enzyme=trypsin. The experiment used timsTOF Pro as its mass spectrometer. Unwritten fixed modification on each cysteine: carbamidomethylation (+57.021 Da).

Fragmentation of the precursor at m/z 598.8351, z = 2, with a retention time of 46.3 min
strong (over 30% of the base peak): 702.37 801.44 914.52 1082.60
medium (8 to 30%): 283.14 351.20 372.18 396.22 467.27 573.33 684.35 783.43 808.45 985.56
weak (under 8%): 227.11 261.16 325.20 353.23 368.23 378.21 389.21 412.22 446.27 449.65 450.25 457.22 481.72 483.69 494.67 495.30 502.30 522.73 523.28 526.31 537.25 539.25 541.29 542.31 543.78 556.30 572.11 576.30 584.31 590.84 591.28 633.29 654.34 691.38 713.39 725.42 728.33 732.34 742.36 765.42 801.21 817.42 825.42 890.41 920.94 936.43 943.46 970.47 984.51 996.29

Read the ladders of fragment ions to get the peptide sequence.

The uncharged mass of the precursor at m/z 598.8351 (2+) is 1195.656 Da.

y ladder (C-terminus first), start = water + proton (19.018):
y2 261.16: +242.14 = maybe E + L/I, or K + N; order not shown
y3 389.21: +128.05 = Q
y4 502.30: +113.09 = L/I
y5 573.33: +71.03 = A
y6 702.37: +129.04 = E
y7 801.44: +99.07 = V
y8 914.52: +113.08 = L/I
y9 985.56: +71.04 = A
y10 1082.60: +97.04 = P
Going from the last y ion to the whole peptide (MH+): 114.06 = maybe N, or G + G

b series (read from the N-terminus; start 1.007, a proton):
b? 283.14: +282.13 = a stretch that the mass alone does not identify
b? 396.22: +113.08 = L/I
b? 495.30: +99.08 = V
b? 808.45: +313.15 = a stretch that the mass alone does not identify
Last b ion to whole peptide (MH+, less water): 370.20 = a stretch that the mass alone does not identify

Sequence with mass gaps: <114.06>PALVEALQ<242.14>. L stands for leucine or isoleucine, which have the same mass.

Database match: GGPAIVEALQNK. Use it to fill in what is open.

114.06: GG, 114.043 by calculation
242.14: NK, 242.138 by calculation
Peptide mass: 1195.656 Da (calculated).

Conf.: confident
Labelled peaks: 261.16 y2; 283.14 b4; 368.23 a5; 372.18 y3-NH3; 378.21 b5-H2O; 389.21 y3; 396.22 b5; 495.30 b6; 502.30 y4; 556.30 y5-NH3; 573.33 y5; 702.37 y6; 783.43 y7-H2O; 801.44 y7; 808.45 b9; 914.52 y8; 985.56 y9; 1082.60 y10